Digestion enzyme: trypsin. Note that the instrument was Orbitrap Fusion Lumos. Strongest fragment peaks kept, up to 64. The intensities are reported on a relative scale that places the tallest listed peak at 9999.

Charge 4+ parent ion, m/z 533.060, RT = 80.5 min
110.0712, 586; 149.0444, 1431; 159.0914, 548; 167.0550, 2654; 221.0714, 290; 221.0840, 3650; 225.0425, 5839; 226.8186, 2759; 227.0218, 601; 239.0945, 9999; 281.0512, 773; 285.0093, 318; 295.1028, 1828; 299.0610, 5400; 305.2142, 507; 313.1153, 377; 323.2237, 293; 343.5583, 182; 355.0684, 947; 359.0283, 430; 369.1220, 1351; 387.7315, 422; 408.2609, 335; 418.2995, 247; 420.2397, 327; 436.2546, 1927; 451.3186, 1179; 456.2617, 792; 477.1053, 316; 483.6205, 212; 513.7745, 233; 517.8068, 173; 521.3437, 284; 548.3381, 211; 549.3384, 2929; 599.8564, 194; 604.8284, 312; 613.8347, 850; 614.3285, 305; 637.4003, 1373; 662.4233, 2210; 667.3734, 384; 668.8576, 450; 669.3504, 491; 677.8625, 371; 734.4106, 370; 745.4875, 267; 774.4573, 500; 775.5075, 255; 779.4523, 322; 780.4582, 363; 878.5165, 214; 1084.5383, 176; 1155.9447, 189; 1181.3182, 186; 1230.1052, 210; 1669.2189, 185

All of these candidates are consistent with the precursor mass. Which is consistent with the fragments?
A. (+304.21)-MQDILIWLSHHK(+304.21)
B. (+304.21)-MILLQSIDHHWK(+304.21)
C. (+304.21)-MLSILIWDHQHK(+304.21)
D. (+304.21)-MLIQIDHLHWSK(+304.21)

Option B: (+304.21)-MILLQSIDHHWK(+304.21).

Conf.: 99%
Peak identities: 110.0712 imm(H), 159.0914 imm(W), 305.2142 whole tag, 387.7315 y3++, 408.2609 a1, 436.2546 b1, 451.3186 y1, 456.2617 y4++, 513.7745 y5++, 521.3437 a2, 549.3384 b2, 604.8284 y7-H2O++, 613.8347 y7++, 637.4003 y2, 662.4233 b3, 668.8576 y8-H2O++, 669.3504 y8-NH3++, 677.8625 y8++, 734.4106 y9++, 774.4573 y3, 775.5075 b4